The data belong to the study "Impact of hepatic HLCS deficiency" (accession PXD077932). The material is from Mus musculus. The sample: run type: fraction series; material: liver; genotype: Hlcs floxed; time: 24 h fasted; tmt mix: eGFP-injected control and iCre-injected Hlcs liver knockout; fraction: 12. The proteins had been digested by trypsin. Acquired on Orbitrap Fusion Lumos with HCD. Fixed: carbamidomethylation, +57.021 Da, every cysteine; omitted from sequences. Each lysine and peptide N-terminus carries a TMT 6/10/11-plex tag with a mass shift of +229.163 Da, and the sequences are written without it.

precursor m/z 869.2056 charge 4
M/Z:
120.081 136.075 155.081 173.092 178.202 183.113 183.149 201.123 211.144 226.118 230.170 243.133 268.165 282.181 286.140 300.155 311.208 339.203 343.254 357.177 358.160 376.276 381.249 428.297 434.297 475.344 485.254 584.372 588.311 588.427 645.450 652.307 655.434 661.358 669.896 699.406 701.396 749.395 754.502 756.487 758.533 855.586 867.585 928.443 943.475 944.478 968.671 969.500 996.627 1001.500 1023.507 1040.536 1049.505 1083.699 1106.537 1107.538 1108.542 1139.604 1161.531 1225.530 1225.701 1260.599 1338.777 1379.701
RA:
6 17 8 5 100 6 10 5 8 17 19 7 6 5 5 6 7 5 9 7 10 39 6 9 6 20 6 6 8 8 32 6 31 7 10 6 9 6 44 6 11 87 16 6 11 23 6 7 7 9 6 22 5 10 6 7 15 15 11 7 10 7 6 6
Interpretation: IIAQVLEDNLLPGAICSLVCGGADIGTTM(+15.99)AR
Estimated confidence: 0.90
Theoretical neutral mass: 3472.7931 Da | Mass error: +0.1 ppm | Share of listed intensity explained: 26% | Bond coverage: 9 of 30 | Protein: Alpha-aminoadipic semialdehyde dehydrogenase (Aldh7a1, Q9DBF1) | Protein positions: 233-263 | Organism: Mus musculus
Labelled peaks: {"652.307": "y6", "1225.530": "y12", "343.254": "b1 +I", "655.434": "b4 +IAQ", "754.502": "b5 +V", "867.585": "b6 +L", "996.627": "b7 +E", "1225.701": "b9 +DN", "1338.777": "b10 +L", "588.311": "y6-CH4SO", "701.396": "y7-CH4SO", "944.478": "y10-CH4SO", "1001.500": "y11-CH4SO", "1161.531": "y12-CH4SO", "1260.599": "y13-CH4SO", "230.170": "cleaved tag"}